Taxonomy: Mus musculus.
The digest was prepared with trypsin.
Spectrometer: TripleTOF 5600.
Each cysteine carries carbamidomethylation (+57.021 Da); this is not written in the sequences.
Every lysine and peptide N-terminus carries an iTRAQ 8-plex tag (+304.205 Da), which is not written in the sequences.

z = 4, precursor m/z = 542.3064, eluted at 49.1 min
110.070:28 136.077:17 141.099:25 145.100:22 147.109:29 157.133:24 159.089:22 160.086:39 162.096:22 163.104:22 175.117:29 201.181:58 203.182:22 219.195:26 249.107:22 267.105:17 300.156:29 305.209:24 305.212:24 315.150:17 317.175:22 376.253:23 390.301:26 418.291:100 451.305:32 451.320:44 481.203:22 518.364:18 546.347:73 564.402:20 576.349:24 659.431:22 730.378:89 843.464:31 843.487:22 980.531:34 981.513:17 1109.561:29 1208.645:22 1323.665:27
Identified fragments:
y1 +R	175.12
y6	730.38
y7 +L	843.46
y8 +H	980.53
y9 +E	1109.56
y10 +V	1208.65
y11 +D	1323.67
b1 +L	418.29
b2 +Q	546.35
b3 +L	659.43
a1	390.30
a2	518.36
internal EH	267.11
internal DVEH	481.20
imm. H	110.07
cleaved tag	305.21
Putative IDs: {"LQLALDVEHLGEQIQR": "very strong"}
Modifications: only the fixed ones
Error: -6.7 ppm
Matched intensity: 49%
Backbone bonds with an ion: 10 of 15
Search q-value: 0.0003
From protein: Conserved oligomeric Golgi complex subunit 2 (Cog2, Q921L5)
Taxon: Mus musculus
Observed mass: 2165.196 Da
Stretches of unproven order: A4-L5, G11-Q15